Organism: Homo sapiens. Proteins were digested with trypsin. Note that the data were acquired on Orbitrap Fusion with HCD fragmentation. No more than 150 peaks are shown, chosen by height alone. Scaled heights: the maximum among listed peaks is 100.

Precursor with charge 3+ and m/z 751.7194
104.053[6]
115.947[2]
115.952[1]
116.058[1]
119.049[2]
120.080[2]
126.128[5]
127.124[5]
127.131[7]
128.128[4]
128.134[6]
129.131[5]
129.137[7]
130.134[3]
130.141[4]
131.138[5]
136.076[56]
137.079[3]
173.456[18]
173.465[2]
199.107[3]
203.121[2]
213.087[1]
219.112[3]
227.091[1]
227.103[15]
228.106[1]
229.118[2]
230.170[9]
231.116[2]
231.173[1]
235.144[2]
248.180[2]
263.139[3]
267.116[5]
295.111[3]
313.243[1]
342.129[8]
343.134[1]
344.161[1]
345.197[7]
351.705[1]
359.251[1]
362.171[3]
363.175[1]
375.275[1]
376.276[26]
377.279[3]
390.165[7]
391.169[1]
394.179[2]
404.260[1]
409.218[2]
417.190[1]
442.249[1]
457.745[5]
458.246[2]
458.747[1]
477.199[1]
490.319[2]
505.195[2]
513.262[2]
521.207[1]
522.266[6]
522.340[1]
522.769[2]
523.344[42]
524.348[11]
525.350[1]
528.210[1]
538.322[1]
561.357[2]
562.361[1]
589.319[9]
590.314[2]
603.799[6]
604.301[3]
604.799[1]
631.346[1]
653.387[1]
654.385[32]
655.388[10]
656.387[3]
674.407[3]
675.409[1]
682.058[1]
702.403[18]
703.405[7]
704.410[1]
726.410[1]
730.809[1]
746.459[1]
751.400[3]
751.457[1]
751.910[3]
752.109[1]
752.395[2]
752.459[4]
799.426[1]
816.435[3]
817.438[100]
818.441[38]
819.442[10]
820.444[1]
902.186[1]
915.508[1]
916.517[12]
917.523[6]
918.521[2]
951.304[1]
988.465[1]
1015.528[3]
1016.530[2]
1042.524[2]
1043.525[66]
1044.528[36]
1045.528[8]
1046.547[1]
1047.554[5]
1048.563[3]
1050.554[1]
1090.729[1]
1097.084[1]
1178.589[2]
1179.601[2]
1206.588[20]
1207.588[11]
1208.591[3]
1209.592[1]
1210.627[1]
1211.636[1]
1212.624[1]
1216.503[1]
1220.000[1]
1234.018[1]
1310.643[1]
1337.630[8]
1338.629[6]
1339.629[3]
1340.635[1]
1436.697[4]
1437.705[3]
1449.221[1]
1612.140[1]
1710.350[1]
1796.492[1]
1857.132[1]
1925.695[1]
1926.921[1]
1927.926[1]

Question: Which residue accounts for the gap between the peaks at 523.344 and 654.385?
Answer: Observed difference: 131.041. Matching residue: methionine (M). Residue mass: 131.040.

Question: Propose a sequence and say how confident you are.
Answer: [TMT6plex]-DPFIDPEYMVYMFK[TMT6plex]
Confidence in the match: 99%

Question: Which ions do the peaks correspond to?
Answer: 376.276 [y1] | 523.344 [y2] | 654.385 [y3] | 916.517 [y5] | 1047.554 [y6] | 1210.627 [y7] | 345.197 [b1] | 442.249 [b2] | 589.319 [b3] | 702.403 [b4] | 1043.525 [b7] | 1206.588 [b8] | 1337.630 [b9] | 1436.697 [b10] | 359.251 [y1-NH3] | 799.426 [b5-H2O] | 674.407 [a4] | 1015.528 [a7] | 1178.589 [a8] | 199.107 [int. PE-CO] | 203.121 [int. MV-CO] | 213.087 [int. DP] | 227.103 [int. PE] | 229.118 [int. ID] | 231.116 [int. MV] | 235.144 [int. VY-CO] | 263.139 [int. VY] | 267.116 [int. YM-CO] | 295.111 [int. YM] | 342.129 [int. DPE] | 390.165 [int. PEY] | 394.179 [int. YMV] | 505.195 [int. DPEY] | 521.207 [int. PEYM] | 104.053 [M immonium] | 120.080 [F immonium] | 136.076 [Y immonium] | 230.170 [intact tag] | 126.128 [tag reporter] | 127.124 [tag reporter] | 127.131 [tag reporter] | 128.128 [tag reporter] | 128.134 [tag reporter] | 129.131 [tag reporter] | 129.137 [tag reporter] | 130.134 [tag reporter] | 130.141 [tag reporter] | 131.138 [tag reporter] | 137.079 [Y immonium 13C] | 228.106 [int. PE 13C] | 231.173 [intact tag 13C] | 343.134 [int. DPE 13C] | 377.279 [y1 13C] | 391.169 [int. PEY 13C] | 524.348 [y2 13C] | 525.350 [y2 13C2] | 655.388 [y3 13C] | 656.387 [y3 13C2] | 675.409 [a4 13C] | 703.405 [b4 13C] | 704.410 [b4 13C2] | 917.523 [y5 13C] | 918.521 [y5 13C2] | 1016.530 [a7 13C] | 1044.528 [b7 13C] | 1045.528 [b7 13C2] | 1048.563 [y6 13C] | 1179.601 [a8 13C] | 1207.588 [b8 13C] | 1208.591 [b8 13C2] | 1209.592 [b8 13C3] | 1211.636 [y7 13C] | 1338.629 [b9 13C] | 1339.629 [b9 13C2] | 1340.635 [b9 13C3] | 1437.705 [b10 13C]

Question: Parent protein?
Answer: Glyceraldehyde-3-phosphate dehydrogenase, testis-specific (GAPDHS, O14556), residues 106 to 119.